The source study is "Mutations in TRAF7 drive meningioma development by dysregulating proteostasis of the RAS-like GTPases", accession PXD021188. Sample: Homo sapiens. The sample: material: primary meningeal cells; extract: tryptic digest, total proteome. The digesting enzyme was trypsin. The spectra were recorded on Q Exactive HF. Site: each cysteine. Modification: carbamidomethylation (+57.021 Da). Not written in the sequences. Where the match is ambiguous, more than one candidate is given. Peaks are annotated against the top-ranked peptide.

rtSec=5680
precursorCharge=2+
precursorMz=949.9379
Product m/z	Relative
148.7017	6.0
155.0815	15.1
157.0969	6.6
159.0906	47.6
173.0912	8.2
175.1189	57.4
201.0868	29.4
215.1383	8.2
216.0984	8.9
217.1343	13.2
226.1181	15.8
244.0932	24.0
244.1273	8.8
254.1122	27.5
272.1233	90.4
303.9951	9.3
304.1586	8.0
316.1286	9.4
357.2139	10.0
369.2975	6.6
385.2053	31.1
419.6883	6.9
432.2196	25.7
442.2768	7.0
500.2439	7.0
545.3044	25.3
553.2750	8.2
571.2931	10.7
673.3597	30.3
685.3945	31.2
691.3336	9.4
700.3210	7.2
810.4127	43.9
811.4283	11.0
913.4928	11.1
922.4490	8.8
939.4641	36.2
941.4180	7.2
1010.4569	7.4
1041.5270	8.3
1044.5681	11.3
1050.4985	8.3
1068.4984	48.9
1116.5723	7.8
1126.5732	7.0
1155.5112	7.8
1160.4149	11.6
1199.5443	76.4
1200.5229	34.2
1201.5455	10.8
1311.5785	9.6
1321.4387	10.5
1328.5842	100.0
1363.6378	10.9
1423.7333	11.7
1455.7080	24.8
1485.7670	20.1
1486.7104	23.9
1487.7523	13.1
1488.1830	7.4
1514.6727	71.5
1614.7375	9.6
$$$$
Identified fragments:
- y1, 175.1189
- y2, 304.1586
- y3, 432.2196
- y4, 545.3044
- y5, 673.3597
- y6, 810.4127
- y7, 939.4641
- y8, 1068.4984
- y9, 1199.5443
- y10, 1328.5842
- y11, 1514.6727
- b2, 201.0868
- b3, 272.1233
- b4, 385.2053
- b5, 571.2931
- b6, 700.3210
- y7-NH3, 922.4490
- y8-H2O, 1050.4985
- y10-NH3, 1311.5785
- b3-H2O, 254.1122
- b5-H2O, 553.2750
- a2, 173.0912
- a3, 244.1273
- a4, 357.2139
- prec-NH3++, 941.4180
- int WE, 316.1286
- immonium W, 159.0906
Peptide candidates:
  EAALWEMEEHQLQER - 99%
Molecular formula: C81H123N23O28S
Share of listed intensity explained: 66%
Bond coverage: 13 of 14
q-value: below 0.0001
Protein match: Serine/threonine-protein kinase 10 (STK10, O94804)
Residues: 740-754